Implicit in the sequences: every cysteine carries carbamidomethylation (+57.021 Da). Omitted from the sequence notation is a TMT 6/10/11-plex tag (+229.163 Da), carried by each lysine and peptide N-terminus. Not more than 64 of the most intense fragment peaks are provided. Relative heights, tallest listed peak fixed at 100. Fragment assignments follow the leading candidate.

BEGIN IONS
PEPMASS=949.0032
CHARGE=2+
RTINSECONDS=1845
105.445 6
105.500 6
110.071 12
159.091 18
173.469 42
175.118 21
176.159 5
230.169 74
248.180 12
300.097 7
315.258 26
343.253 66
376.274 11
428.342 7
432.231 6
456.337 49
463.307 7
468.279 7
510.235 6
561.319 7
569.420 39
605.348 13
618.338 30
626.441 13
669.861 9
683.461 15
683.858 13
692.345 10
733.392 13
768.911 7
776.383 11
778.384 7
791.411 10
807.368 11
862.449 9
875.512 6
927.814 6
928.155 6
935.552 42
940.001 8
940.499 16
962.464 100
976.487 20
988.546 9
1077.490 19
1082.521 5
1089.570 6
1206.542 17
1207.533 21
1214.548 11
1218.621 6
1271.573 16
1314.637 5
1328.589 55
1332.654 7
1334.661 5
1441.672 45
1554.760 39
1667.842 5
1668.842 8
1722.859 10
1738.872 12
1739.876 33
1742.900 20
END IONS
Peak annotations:
ion	m/z
y1+	175.118
y3+	432.231
y7+	776.383
y8+	962.464
y9+	1077.490
y10+	1214.548
y11+	1271.573
y12+	1328.589
y13+	1441.672
y14+	1554.760
b1+	343.253
b2+	456.337
b3+	569.420
b4+	626.441
b5+	683.461
b7+	935.552
b7++	468.279
b8++	561.319
b10++	618.338
b11++	683.858
b12++	733.392
b13++	768.911
a1+	315.258
a2+	428.342
prec-H2O++	940.001
prec-NH3++	940.499
H immonium	110.071
W immonium	159.091
cleaved tag	230.169
Possible sequences:
1. IILGGHDWGGMVAWR, probability 99%
PTMs: only the fixed ones
Chemical formula: C85[13C]4H134N23[15N]O20S
Explained intensity: 68%
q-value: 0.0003
Source protein: AB hydrolase-1 domain-containing protein (CTHT_0024670, G0S5L4)
Position in protein: 185-199
Taxon: Chaetomium thermophilum

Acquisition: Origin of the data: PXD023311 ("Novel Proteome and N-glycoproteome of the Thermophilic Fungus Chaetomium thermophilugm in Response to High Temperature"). The sample originates from Thermochaetoides thermophila. The sample: strain: CGMCC 3.17990; material: mycelium; medium: CCM medium; time: 3 days growth; temperature: 30, 50 and 55 °C mixed in one TMT set; fraction: 13. The peptides come from proteins digested with trypsin. Acquired on Q Exactive Plus with HCD.